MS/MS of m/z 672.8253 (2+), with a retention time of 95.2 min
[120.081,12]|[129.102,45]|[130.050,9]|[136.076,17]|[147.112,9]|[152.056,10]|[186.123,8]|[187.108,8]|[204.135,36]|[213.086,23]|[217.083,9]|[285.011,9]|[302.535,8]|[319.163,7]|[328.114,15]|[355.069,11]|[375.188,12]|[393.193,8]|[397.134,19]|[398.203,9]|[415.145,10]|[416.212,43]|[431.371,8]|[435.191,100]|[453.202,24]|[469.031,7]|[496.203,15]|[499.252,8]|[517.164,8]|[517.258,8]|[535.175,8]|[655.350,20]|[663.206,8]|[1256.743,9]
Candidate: (+27.99)-SPDSVKWTPDGK
How sure: 0.90
Modifications: formylation on the N-terminus
Monoisotopic mass: 1343.6357 Da
Bond coverage: 8 of 11
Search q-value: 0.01
Ions assigned: y1-H2O+ 129.102, y1+ 147.112, y2-H2O+ 186.123, y2-NH3+ 187.108, y2+ 204.135, b2+ 213.086, y3+ 319.163, b3+ 328.114, b4-H2O+ 397.134, y4-H2O+ 398.203, b4+ 415.145, y4+ 416.212, b5-H2O+ 496.203, y5-H2O+ 499.252, y5+ 517.258

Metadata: The sample: strain: CEA10; material: resting conidia. Protein digestion was performed with trypsin. Which instrument? Q Exactive.